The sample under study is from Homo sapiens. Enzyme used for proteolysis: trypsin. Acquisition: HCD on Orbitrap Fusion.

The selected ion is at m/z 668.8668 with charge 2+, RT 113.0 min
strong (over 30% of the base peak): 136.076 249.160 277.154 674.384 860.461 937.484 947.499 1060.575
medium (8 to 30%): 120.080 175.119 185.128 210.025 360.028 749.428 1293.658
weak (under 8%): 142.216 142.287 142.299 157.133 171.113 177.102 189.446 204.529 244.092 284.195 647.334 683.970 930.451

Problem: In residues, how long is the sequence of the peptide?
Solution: The peptide is 11 residues long.

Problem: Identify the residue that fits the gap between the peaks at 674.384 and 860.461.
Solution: Peak-to-peak difference 186.077; matches tryptophan (W), residue mass 186.079.

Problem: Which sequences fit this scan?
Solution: LYLSWGTVLER
How sure: 99%

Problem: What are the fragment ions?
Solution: {"imm(Y)": 136.076, "y_1": 175.119, "a_2": 249.160, "b_2": 277.154, "y_6": 674.384, "y_7": 860.461, "y_8": 947.499, "y_9": 1060.575}

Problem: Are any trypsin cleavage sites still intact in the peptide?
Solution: None present.

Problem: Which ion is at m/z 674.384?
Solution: Peak at m/z 674.384, assigned y_6: the last 6 residues (GTVLER), charge 1+.

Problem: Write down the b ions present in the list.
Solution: b2.